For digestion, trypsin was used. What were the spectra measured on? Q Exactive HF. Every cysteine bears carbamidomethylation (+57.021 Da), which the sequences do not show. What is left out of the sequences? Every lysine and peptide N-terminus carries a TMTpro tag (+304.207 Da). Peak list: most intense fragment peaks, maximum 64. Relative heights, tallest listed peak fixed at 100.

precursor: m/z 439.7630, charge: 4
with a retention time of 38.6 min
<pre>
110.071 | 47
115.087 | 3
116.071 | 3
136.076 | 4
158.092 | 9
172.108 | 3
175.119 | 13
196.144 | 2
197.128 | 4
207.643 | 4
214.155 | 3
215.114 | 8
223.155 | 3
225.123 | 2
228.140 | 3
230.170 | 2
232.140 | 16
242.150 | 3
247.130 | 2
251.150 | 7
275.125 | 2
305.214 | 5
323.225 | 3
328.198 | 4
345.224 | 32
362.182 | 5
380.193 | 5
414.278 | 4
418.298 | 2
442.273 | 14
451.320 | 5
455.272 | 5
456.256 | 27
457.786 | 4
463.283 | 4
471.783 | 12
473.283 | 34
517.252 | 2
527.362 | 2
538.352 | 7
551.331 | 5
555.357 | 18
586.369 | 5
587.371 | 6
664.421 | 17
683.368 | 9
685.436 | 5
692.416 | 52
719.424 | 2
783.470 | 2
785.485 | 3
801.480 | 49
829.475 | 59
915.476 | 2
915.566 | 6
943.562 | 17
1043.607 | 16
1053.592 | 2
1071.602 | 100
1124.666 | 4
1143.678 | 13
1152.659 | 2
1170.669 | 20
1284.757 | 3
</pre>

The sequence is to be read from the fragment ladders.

Precursor (4+) at m/z 439.7630: neutral mass 1755.023 Da.

y series, reading in from the C-terminus, initial value water plus a proton (19.018):
y1 175.119: +156.101 = R
y2 232.140: +57.021 = G
y3 345.224: +113.084 = L/I
y4 473.283: +128.059 = Q
y5 586.369: +113.086 = L/I
y6 685.436: +99.067 = V
Whole peptide (MH+) minus the last y ion: 1070.59 = an unresolved gap

b series (read from the N-terminus; start 1.007, a proton):
b1 442.273: +441.266 = H with the terminal +304.21
b2 555.357: +113.084 = L/I
b3 692.416: +137.059 = H
b4 829.475: +137.059 = H
b6 1071.602: +242.127 = tentatively E + L/I, order unknown
b7 1170.669: +99.067 = V

What the steps support is HLHH{242.127}VLQLGR; they leave the rest open. I and L are not distinguished.

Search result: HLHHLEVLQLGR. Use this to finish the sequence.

LE accounts for the 242.127 gap (calc. 242.127).
The peptide's calculated mass is 1755.023 Da.

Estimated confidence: confident
Explained peaks:
175.119  y1
232.140  y2
345.224  y3
473.283  y4
586.369  y5
685.436  y6
442.273  b1
555.357  b2
692.416  b3
829.475  b4
471.783  b5^2
1071.602  b6
1170.669  b7
158.092  y1-17
215.114  y2-17
328.198  y3-17
455.272  y4-18
456.256  y4-17
1053.592  b6-18
1152.659  b7-18
414.278  a1
527.362  a2
664.421  a3
801.480  a4
1043.607  a6
214.155  int. LQ-28
223.155  int. LH-28
242.150  int. LQ
247.130  int. HH-28
251.150  int. LH
275.125  int. HH
362.182  int. HLE-18
380.193  int. HLE
517.252  int. HHLE
110.071  Imm-H
305.214  intact tag